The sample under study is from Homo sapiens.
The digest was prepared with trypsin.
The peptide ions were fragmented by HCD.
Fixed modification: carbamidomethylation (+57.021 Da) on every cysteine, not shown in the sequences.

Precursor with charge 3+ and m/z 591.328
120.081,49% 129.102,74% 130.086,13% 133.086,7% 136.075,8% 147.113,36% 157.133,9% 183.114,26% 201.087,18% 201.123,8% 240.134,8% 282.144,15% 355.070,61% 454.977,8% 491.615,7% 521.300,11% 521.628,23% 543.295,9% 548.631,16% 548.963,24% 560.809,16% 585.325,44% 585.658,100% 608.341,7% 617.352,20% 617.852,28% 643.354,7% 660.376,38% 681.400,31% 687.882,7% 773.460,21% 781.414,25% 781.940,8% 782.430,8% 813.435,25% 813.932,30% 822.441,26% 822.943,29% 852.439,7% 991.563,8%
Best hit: (pyro)-QVAEKLEAFLGRKGDK
Confidence in the match: confident
PTMs: cyclisation to pyroglutamate on the N-terminus | Bond coverage: 9 of 15 | Observed mass: 1770.962 Da | Order not shown by the fragments: Q1-A3, G11-D15
Fragment assignments: 147.113 (y1) | 660.376 (y6) | 773.460 (y7) | 991.563 (y9) | 560.809 (y10(2+)) | 617.352 (y11(2+)) | 681.400 (y12(2+)) | 282.144 (b3) | 781.414 (b7) | 852.439 (b8) | 813.435 (b15(2+)) | 129.102 (y1-H2O) | 130.086 (y1-NH3) | 643.354 (y6-NH3) | 608.341 (y11-H2O(2+)) | 183.114 (a2) | 585.658 (precursor-NH3(3+)) | 201.087 (internal-AE) | 120.081 (imm. F) | 617.852 (y11(2+) 13C) | 813.932 (b15(2+) 13C)